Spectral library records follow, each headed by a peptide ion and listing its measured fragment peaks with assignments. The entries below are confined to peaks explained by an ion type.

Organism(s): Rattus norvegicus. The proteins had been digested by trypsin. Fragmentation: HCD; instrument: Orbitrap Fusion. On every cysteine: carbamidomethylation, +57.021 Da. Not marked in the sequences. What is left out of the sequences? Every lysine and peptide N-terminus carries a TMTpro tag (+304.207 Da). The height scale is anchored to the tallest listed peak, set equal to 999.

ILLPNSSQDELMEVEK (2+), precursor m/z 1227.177
1. 212.1028 : 49 <internal PN>
2. 281.1244 : 22 <internal PNS-H2O>
3. 299.1347 : 40 <internal PNS>
4. 305.2142 : 338 <cleaved tag>
5. 390.3033 : 442 <a1>
6. 418.2981 : 999 <b1>
7. 451.3196 : 311 <y1>
8. 503.3871 : 56 <a2>
9. 514.2258 : 45 <internal PNSSQ>
10. 531.3824 : 919 <b2>
11. 562.3513 : 51 <y2-H2O>
12. 580.3619 : 162 <y2>
13. 616.4705 : 84 <a3>
14. 629.2529 : 80 <internal PNSSQD>
15. 644.4661 : 480 <b3>
16. 679.4308 : 149 <y3>
17. 790.4656 : 33 <y4-H2O>
18. 808.4716 : 68 <y4>
19. 939.5125 : 69 <y5>
20. 1052.5945 : 51 <y6>
21. 1296.6660 : 24 <y8>
22. 1401.7460 : 29 <b10>
Est. probability: 99%

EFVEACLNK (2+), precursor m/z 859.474
1. 120.0808 : 50 <imm(F)>
2. 219.1490 : 31 <internal FV-CO>
3. 232.0750 : 24 <internal AC>
4. 247.1436 : 26 <internal FV>
5. 305.2140 : 428 <cleaved tag>
6. 343.1066 : 35 <internal EAC-H2O>
7. 361.1163 : 27 <internal EAC>
8. 376.1862 : 24 <internal FVE>
9. 406.2615 : 247 <a1>
10. 434.2564 : 999 <b1>
11. 451.3194 : 431 <y1>
12. 548.3354 : 58 <y2-NH3>
13. 553.3298 : 223 <a2>
14. 565.3625 : 310 <y2>
15. 581.3248 : 725 <b2>
16. 652.3982 : 200 <a3>
17. 678.4459 : 165 <y3>
18. 680.3931 : 420 <b3>
19. 781.4401 : 59 <a4>
20. 809.4357 : 536 <b4>
21. 821.4500 : 29 <y4-NH3>
22. 838.4766 : 196 <y4>
23. 852.4766 : 29 <a5>
24. 880.4728 : 293 <b5>
25. 909.5142 : 171 <y5>
26. 1012.5078 : 119 <a6>
27. 1020.5428 : 25 <y6-H2O>
28. 1038.5560 : 111 <y6>
29. 1040.5031 : 249 <b6>
30. 1125.5884 : 26 <a7>
31. 1137.6210 : 40 <y7>
32. 1153.5867 : 59 <b7>
33. 1267.6278 : 46 <b8>
34. 1284.6932 : 60 <y8>
Est. probability: 99%

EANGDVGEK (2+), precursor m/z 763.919
1. 305.2143 : 807 <cleaved tag>
2. 406.2619 : 381 <a1>
3. 434.2567 : 682 <b1>
4. 451.3193 : 850 <y1>
5. 505.2941 : 148 <b2>
6. 580.3616 : 187 <y2>
7. 619.3362 : 245 <b3>
8. 637.3824 : 540 <y3>
9. 736.4530 : 719 <y4>
10. 791.3842 : 999 <b5>
11. 890.4534 : 280 <b6>
12. 908.5003 : 158 <y6>
13. 1076.5151 : 175 <b8>
Est. probability: 99%